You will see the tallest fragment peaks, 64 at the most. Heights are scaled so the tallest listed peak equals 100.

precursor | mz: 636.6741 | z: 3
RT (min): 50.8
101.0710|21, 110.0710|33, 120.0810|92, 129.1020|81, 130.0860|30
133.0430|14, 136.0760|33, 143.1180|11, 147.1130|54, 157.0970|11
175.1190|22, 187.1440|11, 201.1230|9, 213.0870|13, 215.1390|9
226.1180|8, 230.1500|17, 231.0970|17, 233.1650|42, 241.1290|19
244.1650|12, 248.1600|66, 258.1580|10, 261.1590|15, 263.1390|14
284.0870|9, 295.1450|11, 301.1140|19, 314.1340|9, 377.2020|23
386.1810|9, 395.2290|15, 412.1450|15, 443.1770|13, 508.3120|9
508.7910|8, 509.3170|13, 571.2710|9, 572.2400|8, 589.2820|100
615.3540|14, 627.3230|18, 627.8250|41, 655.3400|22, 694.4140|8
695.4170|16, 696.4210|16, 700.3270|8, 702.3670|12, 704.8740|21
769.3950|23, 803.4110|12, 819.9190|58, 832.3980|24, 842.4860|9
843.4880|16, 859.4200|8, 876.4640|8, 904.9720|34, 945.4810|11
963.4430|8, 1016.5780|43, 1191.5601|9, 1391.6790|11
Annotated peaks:
120.08,immonium F
129.10,a2
130.09,y1-17
147.11,y1
157.10,b2
201.12,y4-17^2
230.15,y2-18
248.16,y2
655.34,y12^2
702.37,b13^2
704.87,y13^2
769.40,y14^2
819.92,y15^2
876.46,y16^2
904.97,y17^2
Best hit: VGITEVFSDRADLSGITK
Probability: 99%
Mods: none; Formula: C83H138N22O29; Matched intensity: 39%; Backbone bonds with an ion: 9 of 17; Protein match: Alpha-1-antiproteinase (SERPINA1, P34955); Cleavage: one end was not made by the enzyme

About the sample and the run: Species in the dataset: Homo sapiens and Mycobacterium tuberculosis H37Rv. Sample details: material: exhaled breath condensate; extract: total protein, trypsin digest. Digestion protease: trypsin. Measurements were performed with Q Exactive HF-X as the instrument.